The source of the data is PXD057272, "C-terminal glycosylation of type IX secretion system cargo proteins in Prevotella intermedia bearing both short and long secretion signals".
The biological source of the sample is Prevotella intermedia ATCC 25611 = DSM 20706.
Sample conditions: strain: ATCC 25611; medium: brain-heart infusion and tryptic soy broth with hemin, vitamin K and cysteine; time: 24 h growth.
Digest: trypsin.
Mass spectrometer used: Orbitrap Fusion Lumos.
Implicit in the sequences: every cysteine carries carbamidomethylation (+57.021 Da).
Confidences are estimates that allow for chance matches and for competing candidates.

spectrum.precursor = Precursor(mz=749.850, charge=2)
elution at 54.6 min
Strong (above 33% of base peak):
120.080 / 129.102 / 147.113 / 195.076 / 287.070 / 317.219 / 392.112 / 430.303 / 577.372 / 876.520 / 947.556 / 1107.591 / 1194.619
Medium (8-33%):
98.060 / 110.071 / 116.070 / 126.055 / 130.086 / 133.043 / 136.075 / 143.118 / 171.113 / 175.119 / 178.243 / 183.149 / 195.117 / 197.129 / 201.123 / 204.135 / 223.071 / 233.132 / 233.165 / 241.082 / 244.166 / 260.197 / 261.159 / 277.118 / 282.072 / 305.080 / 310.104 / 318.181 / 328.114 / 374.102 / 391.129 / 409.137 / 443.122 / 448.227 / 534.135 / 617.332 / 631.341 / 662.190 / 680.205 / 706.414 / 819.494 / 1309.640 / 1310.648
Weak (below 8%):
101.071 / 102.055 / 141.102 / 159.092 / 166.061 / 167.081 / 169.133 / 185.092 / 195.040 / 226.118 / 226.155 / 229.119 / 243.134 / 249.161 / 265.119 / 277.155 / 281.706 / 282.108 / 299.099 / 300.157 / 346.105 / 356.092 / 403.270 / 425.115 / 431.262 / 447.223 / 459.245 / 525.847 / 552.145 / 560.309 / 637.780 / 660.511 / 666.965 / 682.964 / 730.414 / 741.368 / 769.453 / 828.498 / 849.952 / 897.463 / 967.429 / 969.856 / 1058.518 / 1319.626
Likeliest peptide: [+42.0106]-M[+15.9949]DSCAGLEFLGIK
Conf.: 0.90
Modifications: acetylation on the N-terminus and oxidation on M1 | Monoisotopic mass: 1497.6844 Da | Matched intensity: 63% | Bonds covered: 12 of 12 | Source protein: Acetate kinase (ackA, A0A1P8JJ29) | Observed mass: 1497.685 Da | Residues whose order the peaks leave open: none
Assigned peaks:
* 102.06 = immonium E
* 120.08 = immonium F
* 129.10 = y1-H2O
* 130.09 = y1-NH3
* 133.04 = immonium C(cam)
* 143.12 = int. GL-CO
* 147.11 = y1
* 171.11 = int. GL
* 233.17 = int. FL-CO
* 241.08 = b2-CH4SO
* 243.13 = int. LE
* 260.20 = y2
* 261.16 = int. FL
* 277.12 = int. EF
* 287.07 = b2-H2O
* 300.16 = int. GLE
* 305.08 = b2
* 317.22 = y3
* 318.18 = int. FLG
* 328.11 = b3-CH4SO
* 374.10 = b3-H2O
* 392.11 = b3
* 430.30 = y4
* 431.26 = int. FLGI
* 447.22 = int. GLEF
* 534.14 = b4-H2O
* 552.15 = b4
* 577.37 = y5
* 662.19 = b6-H2O
* 680.21 = b6
* 706.41 = y6
* 819.49 = y7
* 876.52 = y8
* 947.56 = y9
* 1107.59 = y10
* 1194.62 = y11
* 1309.64 = y12
* 1310.65 = y12 13C